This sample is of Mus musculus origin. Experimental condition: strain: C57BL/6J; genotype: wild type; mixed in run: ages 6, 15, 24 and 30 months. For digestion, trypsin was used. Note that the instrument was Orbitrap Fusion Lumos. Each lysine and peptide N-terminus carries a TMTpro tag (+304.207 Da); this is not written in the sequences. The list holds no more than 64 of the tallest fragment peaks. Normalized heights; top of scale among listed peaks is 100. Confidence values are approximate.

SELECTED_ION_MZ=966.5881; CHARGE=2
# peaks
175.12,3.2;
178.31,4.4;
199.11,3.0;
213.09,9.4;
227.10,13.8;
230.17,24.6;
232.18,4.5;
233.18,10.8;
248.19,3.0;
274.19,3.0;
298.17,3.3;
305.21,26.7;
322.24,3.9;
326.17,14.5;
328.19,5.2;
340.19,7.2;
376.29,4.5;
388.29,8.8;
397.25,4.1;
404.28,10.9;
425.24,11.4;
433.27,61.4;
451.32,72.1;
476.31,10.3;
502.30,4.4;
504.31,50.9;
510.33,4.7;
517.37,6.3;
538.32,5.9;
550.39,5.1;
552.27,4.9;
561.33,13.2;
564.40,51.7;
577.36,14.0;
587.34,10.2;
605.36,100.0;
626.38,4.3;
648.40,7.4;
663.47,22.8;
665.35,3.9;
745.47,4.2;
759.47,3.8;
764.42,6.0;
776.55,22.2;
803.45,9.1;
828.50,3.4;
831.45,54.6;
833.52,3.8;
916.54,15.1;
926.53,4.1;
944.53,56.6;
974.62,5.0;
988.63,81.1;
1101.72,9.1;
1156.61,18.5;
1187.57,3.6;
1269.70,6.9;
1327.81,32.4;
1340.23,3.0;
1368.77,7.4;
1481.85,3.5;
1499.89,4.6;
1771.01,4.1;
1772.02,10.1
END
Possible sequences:
#1 QATPEIPDIVLK [near certain]
PTMs: only the fixed ones
Calculated monoisotopic mass: 1931.1589 Da
Explained intensity: 81%
Bonds covered: 9 of 11
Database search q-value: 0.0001
Source protein: Transport and Golgi organization protein 1 homolog (Mia3, Q8BI84)
Residues: 886-897
Taxon: Mus musculus
Neutral mass: 1931.162 Da
Marked peaks:
199.11,internal-TP
213.09,internal-PD
227.10,internal-PE
305.21,tag ion
326.17,internal-IPD
340.19,internal-PEI
425.24,internal-PDIV
433.27,b1
451.32,y1
476.31,a2
504.31,b2
538.32,internal-PDIVL
552.27,internal-PEIPD
564.40,y2
577.36,a3
587.34,b3-H2O
605.36,b3
663.47,y3
665.35,internal-PEIPDI
776.55,y4
803.45,a5
831.45,b5
916.54,a6
926.53,b6-H2O
944.53,b6
988.63,y6
1101.72,y7
1156.61,b8
1269.70,b9
1327.81,y9
1368.77,b10
1481.85,b11
1499.89,y11